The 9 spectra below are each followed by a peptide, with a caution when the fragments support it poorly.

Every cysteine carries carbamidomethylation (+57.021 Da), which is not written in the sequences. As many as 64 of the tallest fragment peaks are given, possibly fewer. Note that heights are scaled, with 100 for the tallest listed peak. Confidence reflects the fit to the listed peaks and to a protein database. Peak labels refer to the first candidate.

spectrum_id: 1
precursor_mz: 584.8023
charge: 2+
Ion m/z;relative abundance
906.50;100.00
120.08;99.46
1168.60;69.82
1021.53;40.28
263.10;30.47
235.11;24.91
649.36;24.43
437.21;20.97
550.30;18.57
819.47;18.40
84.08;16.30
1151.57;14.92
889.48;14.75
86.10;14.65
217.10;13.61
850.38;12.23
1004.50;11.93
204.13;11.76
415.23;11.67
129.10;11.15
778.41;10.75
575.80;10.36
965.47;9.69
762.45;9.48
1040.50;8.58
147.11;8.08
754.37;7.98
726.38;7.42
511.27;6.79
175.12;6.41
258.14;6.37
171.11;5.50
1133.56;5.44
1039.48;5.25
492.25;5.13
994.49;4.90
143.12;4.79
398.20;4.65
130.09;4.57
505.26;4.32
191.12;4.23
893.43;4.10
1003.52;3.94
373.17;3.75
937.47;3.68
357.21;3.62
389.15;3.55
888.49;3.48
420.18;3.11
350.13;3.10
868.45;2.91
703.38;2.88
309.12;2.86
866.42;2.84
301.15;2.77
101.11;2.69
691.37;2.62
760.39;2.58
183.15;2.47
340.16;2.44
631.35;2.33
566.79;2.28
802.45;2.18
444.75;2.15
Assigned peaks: no ion series assigned
Candidates, best first: no peptide assigned
Observed mass: 1167.590 Da

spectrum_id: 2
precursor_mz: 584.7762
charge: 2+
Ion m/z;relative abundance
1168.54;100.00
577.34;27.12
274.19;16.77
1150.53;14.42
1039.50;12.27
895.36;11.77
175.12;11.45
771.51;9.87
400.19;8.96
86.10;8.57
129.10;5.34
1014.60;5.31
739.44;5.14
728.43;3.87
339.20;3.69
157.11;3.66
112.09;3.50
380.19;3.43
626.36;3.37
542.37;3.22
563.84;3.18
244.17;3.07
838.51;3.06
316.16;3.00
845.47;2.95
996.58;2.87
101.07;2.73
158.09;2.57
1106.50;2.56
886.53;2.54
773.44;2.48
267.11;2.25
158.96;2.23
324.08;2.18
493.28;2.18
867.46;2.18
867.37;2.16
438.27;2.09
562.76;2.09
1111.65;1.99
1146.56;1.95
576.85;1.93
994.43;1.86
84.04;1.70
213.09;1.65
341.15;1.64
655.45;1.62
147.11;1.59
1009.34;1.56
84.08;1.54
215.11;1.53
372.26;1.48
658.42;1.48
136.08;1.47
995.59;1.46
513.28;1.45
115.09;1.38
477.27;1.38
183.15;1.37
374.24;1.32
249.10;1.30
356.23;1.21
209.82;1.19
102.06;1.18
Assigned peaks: {"y1": 175.12, "y2": 274.19, "y7": 845.47, "y9": 1039.50, "b3": 324.08, "b8": 895.36, "b9": 994.43, "y1-H2O": 157.11, "y1-NH3": 158.09, "a1": 102.06, "a8": 867.37, "p": 1168.54, "imm E-H2O": 84.04, "imm L/I": 86.10, "imm R-NH3": 112.09}
Candidates, best first:
#1 EGDEVTIEVR and a sodium ion in place of a proton (+21.982 Da), position not fixed by the fragments, probability 0.40
Observed mass: 1167.538 Da

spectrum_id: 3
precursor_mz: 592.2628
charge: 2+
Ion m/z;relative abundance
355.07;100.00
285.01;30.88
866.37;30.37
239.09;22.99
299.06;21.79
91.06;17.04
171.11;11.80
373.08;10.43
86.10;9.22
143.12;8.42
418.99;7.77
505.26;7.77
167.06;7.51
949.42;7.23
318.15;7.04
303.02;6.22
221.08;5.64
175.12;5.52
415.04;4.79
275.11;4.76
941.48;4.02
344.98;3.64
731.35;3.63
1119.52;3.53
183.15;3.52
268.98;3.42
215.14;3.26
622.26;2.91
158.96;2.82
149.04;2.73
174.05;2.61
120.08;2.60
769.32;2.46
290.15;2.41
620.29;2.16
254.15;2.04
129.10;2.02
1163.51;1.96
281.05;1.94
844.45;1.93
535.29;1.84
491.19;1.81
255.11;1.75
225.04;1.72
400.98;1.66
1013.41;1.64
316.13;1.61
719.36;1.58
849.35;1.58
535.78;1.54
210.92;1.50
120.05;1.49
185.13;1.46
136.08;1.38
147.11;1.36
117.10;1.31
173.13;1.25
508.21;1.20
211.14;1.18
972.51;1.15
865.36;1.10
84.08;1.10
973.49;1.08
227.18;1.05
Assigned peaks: {"y1": 175.12, "y2": 290.15, "y3": 508.21, "y4": 622.26, "y5": 769.32, "y6": 866.37, "y7": 1013.41, "b2": 171.11, "b3": 318.15, "y3-NH3": 491.19, "y6-NH3": 849.35, "y7-CH4SO": 949.42, "b3-CH4SO": 254.15, "a2": 143.12, "imm F": 120.08}
Candidates, best first:
#1 AVM[Oxidation]PFNW[Dioxidation]DR, probability 0.90
Modifications: oxidation on M3 and dioxidation on W7
Intensity explained: 21%
Organism: Candidatus Nitrosocaldus
Observed mass: 1182.511 Da

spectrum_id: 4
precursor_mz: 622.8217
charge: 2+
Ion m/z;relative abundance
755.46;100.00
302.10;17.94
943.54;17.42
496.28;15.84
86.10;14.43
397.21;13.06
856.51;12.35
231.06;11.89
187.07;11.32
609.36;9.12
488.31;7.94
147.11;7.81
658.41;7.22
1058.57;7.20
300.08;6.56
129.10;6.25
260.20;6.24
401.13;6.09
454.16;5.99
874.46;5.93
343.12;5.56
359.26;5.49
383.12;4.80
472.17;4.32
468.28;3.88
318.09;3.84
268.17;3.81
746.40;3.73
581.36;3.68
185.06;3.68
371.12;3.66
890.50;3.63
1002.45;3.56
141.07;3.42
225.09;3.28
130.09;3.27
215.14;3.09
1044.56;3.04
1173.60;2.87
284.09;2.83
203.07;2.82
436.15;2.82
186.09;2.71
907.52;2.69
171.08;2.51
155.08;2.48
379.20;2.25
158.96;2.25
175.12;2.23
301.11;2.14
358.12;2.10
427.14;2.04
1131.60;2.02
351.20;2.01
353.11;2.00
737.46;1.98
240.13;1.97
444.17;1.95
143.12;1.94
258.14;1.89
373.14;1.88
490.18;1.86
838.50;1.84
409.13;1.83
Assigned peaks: {"y1": 147.11, "y2": 260.20, "y3": 359.26, "y4": 488.31, "y6": 658.41, "y7": 755.46, "y8": 856.51, "y9": 943.54, "y10": 1058.57, "y11": 1173.60, "b2": 187.07, "b3": 302.10, "b5": 490.18, "y1-H2O": 129.10, "y1-NH3": 130.09, "y7-H2O": 737.46, "y8-H2O": 838.50, "b3-H2O": 284.09, "b4-H2O": 371.12, "b5-H2O": 472.17, "internal-PG": 155.08, "internal-DS-H2O": 185.06, "internal-DS": 203.07, "internal-N[Deamidated]D": 231.06, "internal-PGI": 268.17, "internal-N[Deamidated]DS-H2O": 300.08, "internal-N[Deamidated]DS": 318.09, "internal-PGIE": 397.21, "internal-PGIEV": 496.28, "internal-PGIEVL": 609.36, "imm L/I": 86.10}
Candidates, best first:
#1 AN[Deamidated]DSTPGIEVLK, probability 0.99
Modifications: deamidation on N2
Intensity explained: 76%
Organism: Candidatus Nitrosocaldus
Observed mass: 1243.629 Da

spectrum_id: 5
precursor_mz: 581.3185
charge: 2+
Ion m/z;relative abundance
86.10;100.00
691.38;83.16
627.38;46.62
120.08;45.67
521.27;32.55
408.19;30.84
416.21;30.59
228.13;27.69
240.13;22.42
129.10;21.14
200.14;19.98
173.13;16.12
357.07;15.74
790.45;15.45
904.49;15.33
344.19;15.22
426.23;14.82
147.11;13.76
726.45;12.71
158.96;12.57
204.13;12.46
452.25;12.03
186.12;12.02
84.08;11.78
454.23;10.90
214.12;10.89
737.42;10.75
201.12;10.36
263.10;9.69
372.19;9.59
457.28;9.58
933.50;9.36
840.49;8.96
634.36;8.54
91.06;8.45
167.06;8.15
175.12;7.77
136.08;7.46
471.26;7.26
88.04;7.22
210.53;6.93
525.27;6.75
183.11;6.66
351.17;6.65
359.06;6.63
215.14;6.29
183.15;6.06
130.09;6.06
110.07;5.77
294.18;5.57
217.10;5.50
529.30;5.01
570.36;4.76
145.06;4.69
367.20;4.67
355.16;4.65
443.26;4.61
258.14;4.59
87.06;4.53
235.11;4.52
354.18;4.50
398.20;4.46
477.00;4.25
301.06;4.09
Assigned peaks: {"y1": 147.11, "y2": 204.13, "y3": 351.17, "y4": 408.19, "y5": 521.27, "y6": 634.36, "y7": 691.38, "y8": 790.45, "y9": 904.49, "b2": 145.06, "b3": 258.14, "b4": 372.19, "b5": 471.26, "y1-H2O": 129.10, "y1-NH3": 130.09, "y2-H2O": 186.12, "y5-CH4SO": 457.28, "y6-CH4SO": 570.36, "y7-CH4SO": 627.38, "y8-CH4SO": 726.45, "y9-CH4SO": 840.49, "b3-H2O": 240.13, "b4-H2O": 354.18, "b4-NH3": 355.16, "b5-NH3": 454.23, "b8-NH3": 737.42, "a4": 344.19, "a5": 443.26, "internal-SL-CO": 173.13, "internal-SL-H2O": 183.11, "internal-LN-CO": 200.14, "internal-SL": 201.12, "internal-NV": 214.12, "internal-LN": 228.13, "imm K-NH3": 84.08, "imm L/I": 86.10, "imm N": 87.06}
Candidates, best first:
#1 GSLNVGIIGM[Oxidation]GK, probability 0.99
Modifications: oxidation on M10
Intensity explained: 71%
Organism: Candidatus Nitrosocaldus
Observed mass: 1160.622 Da

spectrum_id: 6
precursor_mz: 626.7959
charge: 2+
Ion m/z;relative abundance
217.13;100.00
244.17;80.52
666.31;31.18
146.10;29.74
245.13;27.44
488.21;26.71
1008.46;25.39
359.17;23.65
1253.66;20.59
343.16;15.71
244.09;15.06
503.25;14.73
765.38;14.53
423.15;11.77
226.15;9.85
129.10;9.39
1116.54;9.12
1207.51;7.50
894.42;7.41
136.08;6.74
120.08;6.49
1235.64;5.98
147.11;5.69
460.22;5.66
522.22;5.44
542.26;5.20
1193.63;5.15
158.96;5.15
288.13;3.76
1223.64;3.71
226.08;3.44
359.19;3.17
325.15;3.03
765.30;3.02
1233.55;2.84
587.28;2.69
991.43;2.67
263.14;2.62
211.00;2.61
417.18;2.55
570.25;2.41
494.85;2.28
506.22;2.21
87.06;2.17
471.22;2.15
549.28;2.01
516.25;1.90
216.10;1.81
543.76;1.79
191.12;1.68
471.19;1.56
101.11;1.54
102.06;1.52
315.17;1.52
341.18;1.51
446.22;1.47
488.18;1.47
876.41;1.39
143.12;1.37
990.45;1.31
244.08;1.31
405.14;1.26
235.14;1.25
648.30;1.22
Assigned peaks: {"y1": 147.11, "y2": 244.17, "y3": 359.19, "y4": 446.22, "y5": 503.25, "y6": 666.31, "y7": 765.38, "y9": 1008.46, "b2": 245.13, "b3": 359.17, "b4": 488.21, "b5": 587.28, "y1-H2O": 129.10, "y2-H2O": 226.15, "y3-H2O": 341.18, "y6-H2O": 648.30, "y9-H2O": 990.45, "b4-NH3": 471.19, "b5-NH3": 570.25, "a2": 217.13, "a4": 460.22, "internal-NE-CO": 216.10, "internal-NE-H2O": 226.08, "internal-VY-CO": 235.14, "internal-NE": 244.09, "internal-VY": 263.14, "internal-NEV-H2O": 325.15, "internal-NEV": 343.16, "internal-YGSD": 423.15, "internal-NEVY": 506.22, "imm N": 87.06, "imm K": 101.11, "imm E": 102.06, "imm F": 120.08, "imm Y": 136.08}
Candidates, best first:
#1 [Delta:H(2)C(2)]-AFNEVYGSDPK, probability 0.80
Observed mass: 1251.577 Da

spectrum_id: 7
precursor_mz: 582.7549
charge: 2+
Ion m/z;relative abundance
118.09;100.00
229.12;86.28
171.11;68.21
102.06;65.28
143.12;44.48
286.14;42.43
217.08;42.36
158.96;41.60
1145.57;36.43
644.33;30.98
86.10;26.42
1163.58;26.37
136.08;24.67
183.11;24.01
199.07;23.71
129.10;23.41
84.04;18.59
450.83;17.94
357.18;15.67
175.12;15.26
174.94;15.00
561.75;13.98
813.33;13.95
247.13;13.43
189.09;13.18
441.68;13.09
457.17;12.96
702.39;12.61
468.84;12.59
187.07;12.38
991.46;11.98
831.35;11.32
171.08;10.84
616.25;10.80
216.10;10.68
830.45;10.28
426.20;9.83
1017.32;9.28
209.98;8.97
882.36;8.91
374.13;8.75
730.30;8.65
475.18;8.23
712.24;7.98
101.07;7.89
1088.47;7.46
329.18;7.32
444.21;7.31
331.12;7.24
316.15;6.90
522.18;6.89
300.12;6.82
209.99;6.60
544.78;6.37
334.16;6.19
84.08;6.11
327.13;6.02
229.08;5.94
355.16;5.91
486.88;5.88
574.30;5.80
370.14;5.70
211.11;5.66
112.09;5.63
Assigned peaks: {"y1": 118.09, "y2": 247.13, "y3": 334.16, "b2": 171.11, "b3": 286.14, "b4": 357.18, "b5": 444.21, "b7": 616.25, "b8": 730.30, "b9": 831.35, "y2-H2O": 229.12, "y3-H2O": 316.15, "b5-H2O": 426.20, "b9-H2O": 813.33, "a2": 143.12, "a4": 329.18, "internal-ASG": 216.10, "internal-DNT": 331.12, "internal-SGDN": 374.13, "imm E-H2O": 84.04, "imm E": 102.06}
Candidates, best first:
#1 VADASGDNTSEV, probability 0.99
Modifications: none
Intensity explained: 48%
Organism: Candidatus Nitrosocaldus
Observed mass: 1163.495 Da

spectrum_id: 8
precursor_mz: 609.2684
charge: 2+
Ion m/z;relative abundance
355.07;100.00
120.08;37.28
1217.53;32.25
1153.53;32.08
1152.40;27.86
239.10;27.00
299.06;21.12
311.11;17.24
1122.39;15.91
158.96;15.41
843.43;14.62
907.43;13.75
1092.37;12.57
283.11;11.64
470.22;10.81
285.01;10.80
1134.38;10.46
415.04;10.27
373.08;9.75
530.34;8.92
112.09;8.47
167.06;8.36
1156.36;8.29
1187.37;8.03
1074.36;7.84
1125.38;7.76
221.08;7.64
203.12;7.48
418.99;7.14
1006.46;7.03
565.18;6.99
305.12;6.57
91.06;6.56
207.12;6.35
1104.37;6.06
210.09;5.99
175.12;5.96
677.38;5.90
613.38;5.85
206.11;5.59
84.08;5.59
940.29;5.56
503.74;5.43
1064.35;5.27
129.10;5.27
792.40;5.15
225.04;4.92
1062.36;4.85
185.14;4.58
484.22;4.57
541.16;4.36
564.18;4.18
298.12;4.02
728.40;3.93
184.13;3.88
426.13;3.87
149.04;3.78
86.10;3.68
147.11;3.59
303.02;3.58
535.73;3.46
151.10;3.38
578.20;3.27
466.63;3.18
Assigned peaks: {"y1": 147.11, "y5": 530.34, "y6": 677.38, "y7": 792.40, "y8": 907.43, "y9²⁺": 535.73, "b2": 311.11, "b3": 426.13, "b4": 541.16, "y1-H2O": 129.10, "y6-CH4SO": 613.38, "y7-CH4SO": 728.40, "y8-CH4SO": 843.43, "y9-CH4SO": 1006.46, "y9-CH4SO²⁺": 503.74, "a2": 283.11, "p": 1217.53, "imm K-NH3": 84.08, "imm L/I": 86.10, "imm R-NH3": 112.09, "imm F": 120.08}
Candidates, best first:
#1 FM[Dioxidation]DDM[Oxidation]GGLRK, probability 0.75
Observed mass: 1216.522 Da

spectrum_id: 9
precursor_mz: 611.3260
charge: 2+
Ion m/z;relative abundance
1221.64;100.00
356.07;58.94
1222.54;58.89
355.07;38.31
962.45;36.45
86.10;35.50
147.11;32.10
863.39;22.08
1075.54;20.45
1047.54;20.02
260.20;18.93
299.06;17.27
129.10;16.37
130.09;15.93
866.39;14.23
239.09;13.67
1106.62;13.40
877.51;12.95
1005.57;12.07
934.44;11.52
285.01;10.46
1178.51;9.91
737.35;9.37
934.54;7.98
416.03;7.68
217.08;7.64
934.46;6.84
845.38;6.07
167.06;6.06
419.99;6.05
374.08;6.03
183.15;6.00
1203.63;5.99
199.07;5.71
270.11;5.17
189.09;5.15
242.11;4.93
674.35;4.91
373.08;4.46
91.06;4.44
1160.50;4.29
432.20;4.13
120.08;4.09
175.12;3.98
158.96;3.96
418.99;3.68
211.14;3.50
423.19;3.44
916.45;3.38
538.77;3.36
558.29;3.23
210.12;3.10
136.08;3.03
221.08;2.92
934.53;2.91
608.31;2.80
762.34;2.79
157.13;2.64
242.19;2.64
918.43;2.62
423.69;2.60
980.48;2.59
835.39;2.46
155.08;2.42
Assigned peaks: no ion series assigned
Candidates, best first: none found
Observed mass: 1220.637 Da

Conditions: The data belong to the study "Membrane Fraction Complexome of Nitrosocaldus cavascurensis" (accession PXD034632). Sample species: Candidatus Nitrosocaldus cavascurensis. Proteins were proteolysed with trypsin. The experiment used Q Exactive HF as its mass spectrometer. Multiply charged fragments may be listed at their singly charged m/z, since the data were charge-deconvoluted.